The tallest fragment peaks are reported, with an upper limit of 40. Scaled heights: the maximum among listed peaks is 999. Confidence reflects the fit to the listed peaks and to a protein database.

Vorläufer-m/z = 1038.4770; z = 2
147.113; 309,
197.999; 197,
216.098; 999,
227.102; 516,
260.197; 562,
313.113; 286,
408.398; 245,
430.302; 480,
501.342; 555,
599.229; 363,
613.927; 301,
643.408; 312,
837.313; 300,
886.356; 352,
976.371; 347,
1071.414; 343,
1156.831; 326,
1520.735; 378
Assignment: TNNPEGGEENFDEAAAAVLK (90%)
Modified residues: none | Elemental formula: C87H134N24O35 | Error: -2.4 ppm | Matched intensity: 66% | Bond coverage: 7 of 19 | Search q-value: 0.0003 | Taxon: Madurella mycetomatis | Observed mass: 2074.939 Da | Residues the ladder does not order: T1-N2, N3-E5, G6-E13, A17-V18
Fragment matches:
  147.11 y1
  216.10 b2
  227.10 internal PE
  260.20 y2
  313.11 b3-17
  430.30 y4
  501.34 y5
  599.23 internal PEGGEE
  643.41 y7
  1520.74 y15

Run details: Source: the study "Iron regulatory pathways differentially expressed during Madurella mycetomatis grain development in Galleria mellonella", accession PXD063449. The specimen is from Madurella mycetomatis. Recorded for this sample: strain: MM55; material: mycelia; treatment: iron limitation; time: 7 days; medium: iron-deplete yeast nitrogen base with glucose and glutamine, pH 6.5; extract: SDS lysate, FASP tryptic digest. Digestion was done with trypsin. For these measurements the instrument was Q Exactive and fragmentation was done by HCD.